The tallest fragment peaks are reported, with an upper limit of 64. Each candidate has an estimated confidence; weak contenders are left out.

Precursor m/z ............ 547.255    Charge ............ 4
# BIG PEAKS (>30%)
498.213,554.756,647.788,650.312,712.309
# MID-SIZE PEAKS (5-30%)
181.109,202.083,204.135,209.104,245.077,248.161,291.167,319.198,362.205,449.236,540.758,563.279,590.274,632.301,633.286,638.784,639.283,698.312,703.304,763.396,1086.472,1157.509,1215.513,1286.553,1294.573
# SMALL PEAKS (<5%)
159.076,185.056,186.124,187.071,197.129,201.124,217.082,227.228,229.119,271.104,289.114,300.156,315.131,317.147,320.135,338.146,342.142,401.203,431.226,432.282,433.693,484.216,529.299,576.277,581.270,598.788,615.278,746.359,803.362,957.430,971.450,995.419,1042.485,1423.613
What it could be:
1) HAEQERDELADEISNSASGK (99%)
PTMs: none
Formula: C87H140N28O38
Calculated mass: 2184.9883 Da
Share of listed intensity explained: 81%
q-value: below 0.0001
Protein match: Myosin-10 isoform X1 (myh10, A0A8M3BA62)
Protein's organism: Danio rerio
Peak labels: 647.79 [b(11)++], 650.31 [y(7)], 712.31 [b(12)++], 554.76 [b(9)++], 498.21 [b(8)++], 209.10 [b(2)], 590.27 [b(10)++], 291.17 [y(3)], 563.28 [y(6)], 449.24 [y(5)], 181.11 [a(2)], 362.21 [y(4)], 633.29 [y(7)-NH3], 763.40 [y(8)], 204.14 [y(2)], 245.08 [int. DE], 202.08 [int. SN], 703.30 [b(12)-H2O++], 632.30 [y(7)-H2O], 639.28 [b(11)-H2O++ M+1], 638.78 [b(11)-H2O++], 1294.57 [b(11)], 300.16 [int. LAD], 320.14 [b(3)-H2O], 271.10 [int. SNS-H2O], 995.42 [b(8)], 201.12 [int. IS], 433.69 [b(7)++], 289.11 [int. SNS], 431.23 [y(5)-H2O], 1423.61 [b(12)], 317.15 [y(7)-NH3++], 803.36 [b(14)-H2O++], 187.07 [int. AD], 186.12 [y(2)-H2O], 581.27 [b(10)-H2O++], 217.08 [int. DE-CO], 159.08 [int. SA], 338.15 [b(3)]

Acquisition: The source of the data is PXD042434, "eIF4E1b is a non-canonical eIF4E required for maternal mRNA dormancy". Sample: Danio rerio. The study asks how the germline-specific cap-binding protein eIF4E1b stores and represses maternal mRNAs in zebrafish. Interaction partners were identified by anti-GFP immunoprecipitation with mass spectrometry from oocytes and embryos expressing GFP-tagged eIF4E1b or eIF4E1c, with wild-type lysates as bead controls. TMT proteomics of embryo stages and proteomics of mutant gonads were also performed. Peptides were produced with trypsin as the protease. Fragmentation was carried out by HCD.